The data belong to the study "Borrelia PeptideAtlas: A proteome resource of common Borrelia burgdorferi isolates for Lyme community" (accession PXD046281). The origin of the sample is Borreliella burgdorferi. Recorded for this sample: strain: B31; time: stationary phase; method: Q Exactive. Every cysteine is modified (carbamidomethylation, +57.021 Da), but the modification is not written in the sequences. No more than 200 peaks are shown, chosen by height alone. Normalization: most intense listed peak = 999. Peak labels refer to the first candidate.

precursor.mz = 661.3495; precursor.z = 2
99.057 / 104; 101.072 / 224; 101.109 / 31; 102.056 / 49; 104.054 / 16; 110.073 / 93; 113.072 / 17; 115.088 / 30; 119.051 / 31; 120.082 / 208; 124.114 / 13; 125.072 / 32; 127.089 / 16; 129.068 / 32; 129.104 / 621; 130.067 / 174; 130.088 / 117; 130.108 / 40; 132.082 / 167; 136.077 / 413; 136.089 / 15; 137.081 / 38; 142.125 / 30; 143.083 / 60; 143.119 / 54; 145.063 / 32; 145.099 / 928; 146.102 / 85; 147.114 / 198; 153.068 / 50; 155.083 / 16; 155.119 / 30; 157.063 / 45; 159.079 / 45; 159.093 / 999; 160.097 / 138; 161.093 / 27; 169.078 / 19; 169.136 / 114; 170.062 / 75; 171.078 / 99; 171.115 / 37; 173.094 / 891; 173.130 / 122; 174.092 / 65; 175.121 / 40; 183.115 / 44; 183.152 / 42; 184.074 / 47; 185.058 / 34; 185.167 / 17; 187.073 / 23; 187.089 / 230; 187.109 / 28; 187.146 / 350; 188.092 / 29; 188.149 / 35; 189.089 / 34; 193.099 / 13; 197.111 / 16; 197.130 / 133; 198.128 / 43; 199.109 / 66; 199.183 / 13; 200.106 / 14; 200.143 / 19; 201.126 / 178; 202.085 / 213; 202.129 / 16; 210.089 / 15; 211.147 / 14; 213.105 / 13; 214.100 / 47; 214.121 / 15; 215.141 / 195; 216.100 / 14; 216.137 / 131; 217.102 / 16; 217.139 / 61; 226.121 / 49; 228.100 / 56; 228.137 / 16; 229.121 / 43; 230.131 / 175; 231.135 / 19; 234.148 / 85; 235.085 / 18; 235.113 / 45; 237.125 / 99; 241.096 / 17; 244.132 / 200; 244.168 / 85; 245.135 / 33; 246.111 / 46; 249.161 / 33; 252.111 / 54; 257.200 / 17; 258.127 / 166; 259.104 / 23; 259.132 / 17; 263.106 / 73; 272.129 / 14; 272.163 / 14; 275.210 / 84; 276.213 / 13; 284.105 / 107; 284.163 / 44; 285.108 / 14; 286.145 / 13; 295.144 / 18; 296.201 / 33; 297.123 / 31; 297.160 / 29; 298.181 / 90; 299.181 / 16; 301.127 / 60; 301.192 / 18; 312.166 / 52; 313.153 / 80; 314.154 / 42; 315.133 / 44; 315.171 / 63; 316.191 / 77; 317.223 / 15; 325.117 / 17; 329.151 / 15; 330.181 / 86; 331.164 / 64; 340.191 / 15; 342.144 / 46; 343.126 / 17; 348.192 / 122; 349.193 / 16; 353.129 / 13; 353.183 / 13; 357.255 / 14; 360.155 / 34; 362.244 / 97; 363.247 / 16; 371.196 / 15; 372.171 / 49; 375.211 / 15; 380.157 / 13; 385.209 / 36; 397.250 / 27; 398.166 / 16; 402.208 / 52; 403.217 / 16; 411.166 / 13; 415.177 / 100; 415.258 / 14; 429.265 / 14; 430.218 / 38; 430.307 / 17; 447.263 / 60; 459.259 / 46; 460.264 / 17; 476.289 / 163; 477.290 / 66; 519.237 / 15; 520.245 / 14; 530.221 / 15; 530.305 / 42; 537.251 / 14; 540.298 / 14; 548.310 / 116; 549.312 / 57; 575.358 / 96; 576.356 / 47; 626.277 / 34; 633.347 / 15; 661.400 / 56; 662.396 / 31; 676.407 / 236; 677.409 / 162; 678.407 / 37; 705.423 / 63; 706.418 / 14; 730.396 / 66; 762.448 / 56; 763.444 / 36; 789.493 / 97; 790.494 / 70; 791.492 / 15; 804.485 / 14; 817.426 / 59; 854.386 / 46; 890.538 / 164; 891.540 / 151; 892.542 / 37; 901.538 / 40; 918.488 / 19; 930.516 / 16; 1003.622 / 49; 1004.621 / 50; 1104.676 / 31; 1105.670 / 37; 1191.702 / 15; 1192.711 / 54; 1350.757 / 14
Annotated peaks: none made
Putative peptide: no peptide assigned
Precursor neutral mass: 1320.684 Da